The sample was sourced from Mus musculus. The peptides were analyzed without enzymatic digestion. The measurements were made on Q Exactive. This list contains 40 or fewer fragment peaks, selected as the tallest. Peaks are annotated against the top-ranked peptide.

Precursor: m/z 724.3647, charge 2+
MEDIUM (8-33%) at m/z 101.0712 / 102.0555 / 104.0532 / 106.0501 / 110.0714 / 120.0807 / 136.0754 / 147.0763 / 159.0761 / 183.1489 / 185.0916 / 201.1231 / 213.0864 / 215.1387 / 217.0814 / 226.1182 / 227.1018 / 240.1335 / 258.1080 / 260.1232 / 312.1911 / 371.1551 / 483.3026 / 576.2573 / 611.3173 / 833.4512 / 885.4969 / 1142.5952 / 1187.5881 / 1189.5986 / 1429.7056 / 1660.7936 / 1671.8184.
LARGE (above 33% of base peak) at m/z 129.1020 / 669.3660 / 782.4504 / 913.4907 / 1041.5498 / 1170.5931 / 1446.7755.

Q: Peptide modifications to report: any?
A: No, none to report.

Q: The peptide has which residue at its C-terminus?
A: T = threonine.

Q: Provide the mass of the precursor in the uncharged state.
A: From (m/z − 1.00728) × 2 we get 1446.715 Da.

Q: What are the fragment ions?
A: b7 = 782.4504, b8 = 913.4907, b6 = 669.3660, b9 = 1041.5498, b10 = 1170.5931, y2-H2O = 159.0761, y3-H2O = 260.1232, immonium M = 104.0532, y1-H2O = 102.0555, b4 = 483.3026, immonium Q = 101.0712, a10 = 1142.5952, a8 = 885.4969

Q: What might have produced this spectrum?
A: NRLVGEIMQETGT (very strong, 99%)

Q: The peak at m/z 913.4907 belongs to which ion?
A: At m/z 913.4907: b8, corresponding to the first 8 residues (NRLVGEIM), charge 1+.

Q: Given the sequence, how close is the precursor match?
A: Against the calculated m/z of 724.3641, the error is +0.8 ppm.